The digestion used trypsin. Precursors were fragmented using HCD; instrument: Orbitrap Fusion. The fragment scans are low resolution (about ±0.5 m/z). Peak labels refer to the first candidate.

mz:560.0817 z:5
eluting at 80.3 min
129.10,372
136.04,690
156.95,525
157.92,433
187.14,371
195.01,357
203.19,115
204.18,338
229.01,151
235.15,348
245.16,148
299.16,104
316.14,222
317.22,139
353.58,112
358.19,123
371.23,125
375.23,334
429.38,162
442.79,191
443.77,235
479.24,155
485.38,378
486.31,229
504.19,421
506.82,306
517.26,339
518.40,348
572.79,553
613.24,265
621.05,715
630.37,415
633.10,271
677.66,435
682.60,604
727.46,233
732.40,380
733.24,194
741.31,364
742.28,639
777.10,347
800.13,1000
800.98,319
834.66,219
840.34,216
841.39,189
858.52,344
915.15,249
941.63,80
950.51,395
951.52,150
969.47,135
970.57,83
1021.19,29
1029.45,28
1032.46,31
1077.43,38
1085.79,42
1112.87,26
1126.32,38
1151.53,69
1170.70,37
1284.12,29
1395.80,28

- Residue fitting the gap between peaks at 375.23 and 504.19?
  The separation is 128.96, consistent with glutamate (E) at residue mass 129.04.

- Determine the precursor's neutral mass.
  2795.372 Da, obtained as 5 × (m/z − 1.00728).

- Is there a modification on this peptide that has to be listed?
  Nope.

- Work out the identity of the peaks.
  136.04 = Imm-Y; 358.19 = y3-17; 375.23 = y3; 504.19 = y4; 518.40 = b13(3+); 572.79 = b14(3+); 633.10 = y5; 727.46 = b12(2+); 741.31 = y12(2+); 777.10 = b13(2+); 858.52 = b14(2+); 915.15 = b15(2+); 941.63 = b16-18(2+); 950.51 = b16(2+); 1032.46 = b17(2+); 1085.79 = y18(2+)

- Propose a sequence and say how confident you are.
  KERDPFEVDLSHVYLAYTEESLR
How sure: 0.99

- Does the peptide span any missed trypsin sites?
  Yes, 2: after K1 and R3.

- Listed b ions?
  b12, b13, b14, b15, b16 and b17.